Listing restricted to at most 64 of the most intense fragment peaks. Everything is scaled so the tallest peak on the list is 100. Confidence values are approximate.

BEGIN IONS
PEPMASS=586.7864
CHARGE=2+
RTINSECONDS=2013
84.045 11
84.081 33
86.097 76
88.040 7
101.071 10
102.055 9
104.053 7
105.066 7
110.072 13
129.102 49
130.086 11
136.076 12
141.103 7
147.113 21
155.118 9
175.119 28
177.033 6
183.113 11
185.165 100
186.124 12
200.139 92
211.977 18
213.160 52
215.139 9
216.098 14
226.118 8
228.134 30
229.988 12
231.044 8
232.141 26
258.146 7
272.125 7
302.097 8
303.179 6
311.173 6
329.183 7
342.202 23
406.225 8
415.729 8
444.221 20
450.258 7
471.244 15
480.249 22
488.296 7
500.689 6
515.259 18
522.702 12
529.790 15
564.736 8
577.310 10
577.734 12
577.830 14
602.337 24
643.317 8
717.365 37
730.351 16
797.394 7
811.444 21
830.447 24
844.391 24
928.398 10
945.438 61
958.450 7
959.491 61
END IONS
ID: NITNSQAPDGR [near certain]
Chemical formula: C46H77N17O19; Precursor mass error: +0.1 ppm; Share of listed intensity explained: 35%; Protein: M-phase inducer phosphatase 2 (CDC25B, P30305); Protein positions: 165-175; Organism: Homo sapiens
What each peak is: immonium Q-NH3 at 84.045, immonium L/I at 86.097, immonium D at 88.040, immonium Q at 101.071, y1 at 175.119, a2 at 200.139, b2 at 228.134, y2 at 232.141, b3-H2O at 311.173, b3 at 329.183, y4 at 444.221, y5 at 515.259, y6 at 643.317, y7 at 730.351, y8 at 844.391, y9 at 945.438

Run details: Species listed for the study: Homo sapiens and Mus musculus. Protein cleavage by trypsin. Instrument | Q Exactive.